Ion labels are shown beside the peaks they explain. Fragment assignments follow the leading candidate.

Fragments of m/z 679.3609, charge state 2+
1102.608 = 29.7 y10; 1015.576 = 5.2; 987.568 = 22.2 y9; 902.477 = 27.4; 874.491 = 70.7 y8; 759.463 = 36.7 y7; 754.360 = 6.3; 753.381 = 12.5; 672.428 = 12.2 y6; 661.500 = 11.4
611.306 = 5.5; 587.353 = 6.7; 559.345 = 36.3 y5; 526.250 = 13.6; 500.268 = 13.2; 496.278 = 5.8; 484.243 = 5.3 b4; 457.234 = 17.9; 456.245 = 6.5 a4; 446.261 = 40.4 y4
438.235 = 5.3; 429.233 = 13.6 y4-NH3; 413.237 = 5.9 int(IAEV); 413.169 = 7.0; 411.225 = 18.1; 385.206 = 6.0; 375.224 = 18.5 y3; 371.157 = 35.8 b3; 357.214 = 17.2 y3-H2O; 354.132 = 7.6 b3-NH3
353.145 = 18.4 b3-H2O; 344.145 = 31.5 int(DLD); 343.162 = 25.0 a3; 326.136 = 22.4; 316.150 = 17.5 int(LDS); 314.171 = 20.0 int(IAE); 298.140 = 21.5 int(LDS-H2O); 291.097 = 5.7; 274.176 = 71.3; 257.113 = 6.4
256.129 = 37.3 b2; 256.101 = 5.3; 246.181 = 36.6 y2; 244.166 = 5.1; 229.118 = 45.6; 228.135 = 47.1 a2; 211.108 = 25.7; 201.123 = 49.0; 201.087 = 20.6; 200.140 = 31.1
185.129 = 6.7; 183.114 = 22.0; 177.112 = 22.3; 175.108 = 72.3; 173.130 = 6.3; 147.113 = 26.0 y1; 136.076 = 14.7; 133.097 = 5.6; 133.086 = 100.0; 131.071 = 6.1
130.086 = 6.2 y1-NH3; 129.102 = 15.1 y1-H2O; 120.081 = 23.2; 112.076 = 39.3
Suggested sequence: [Formyl]-NLDLDSIIAEVK - 80%
Precursor neutral mass: 1356.707 Da

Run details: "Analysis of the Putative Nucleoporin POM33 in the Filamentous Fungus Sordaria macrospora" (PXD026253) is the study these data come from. In terms of species, the sample is from Sordaria macrospora. Conditions of this sample: material: mycelium; medium: biomalt maize medium (BMM), liquid; time: 3 days growth; extract: anti-TagRFP-T pulldown, in-gel tryptic digest. For digestion, trypsin was used. For these measurements the instrument was Q Exactive HF. Multiply charged fragments may be listed at their singly charged m/z, since the data were charge-deconvoluted.